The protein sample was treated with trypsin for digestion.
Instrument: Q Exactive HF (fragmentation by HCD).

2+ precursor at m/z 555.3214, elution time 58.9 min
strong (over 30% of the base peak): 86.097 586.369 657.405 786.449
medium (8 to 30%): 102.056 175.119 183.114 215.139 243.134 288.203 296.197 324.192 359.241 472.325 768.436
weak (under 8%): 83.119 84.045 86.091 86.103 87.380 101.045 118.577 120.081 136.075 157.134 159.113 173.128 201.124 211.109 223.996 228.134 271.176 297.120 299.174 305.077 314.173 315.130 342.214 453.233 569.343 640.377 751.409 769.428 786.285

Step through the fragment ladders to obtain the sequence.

Precursor neutral mass is 1108.628 Da (m/z 555.3214, charge state 2+).

The y series goes from the C-terminus, and its starting value is water plus a proton (19.018):
y1 175.119: +156.101 = R
y2 288.203: +113.084 = L/I
y3 359.241: +71.038 = A
y4 472.325: +113.084 = L/I
y5 586.369: +114.044 = N
y6 657.405: +71.036 = A
y7 786.449: +129.044 = E
The whole peptide (MH+) lies 323.19 above the last y ion, matching a gap, left open

b series, reading in from the N-terminus, initial value a proton (1.007):
b 211.109: +210.102 = a gap, left open
b 324.192: +113.083 = L/I
b 453.233: +129.041 = E

Result: <210.102>LEANLALR, incomplete where a mass is shown. I and L are not distinguished.

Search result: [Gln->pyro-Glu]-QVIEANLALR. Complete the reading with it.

The gap of 210.102 is [Gln->pyro-Glu]-QV, calculated 210.100.
Total: 1108.624 Da calculated, 1108.628 Da from the precursor.

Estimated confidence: near certain
Marked peaks: 86.097 immonium L/I; 657.405 y6; 786.449 y7; 586.369 y5; 175.119 y1; 359.241 y3; 243.134 internal IE; 324.192 b3; 288.203 y2; 472.325 y4; 215.139 internal IE-CO; 768.436 y7-H2O; 296.197 a3; 183.114 a2; 102.056 immonium E; 453.233 b4; 769.428 y7-NH3; 271.176 y2-NH3; 297.120 internal EAN-H2O; 211.109 b2; 640.377 y6-NH3; 315.130 internal EAN; 299.174 internal ANL; 228.134 internal NL; 314.173 internal IEA; 84.045 a1; 569.343 y5-NH3; 342.214 y3-NH3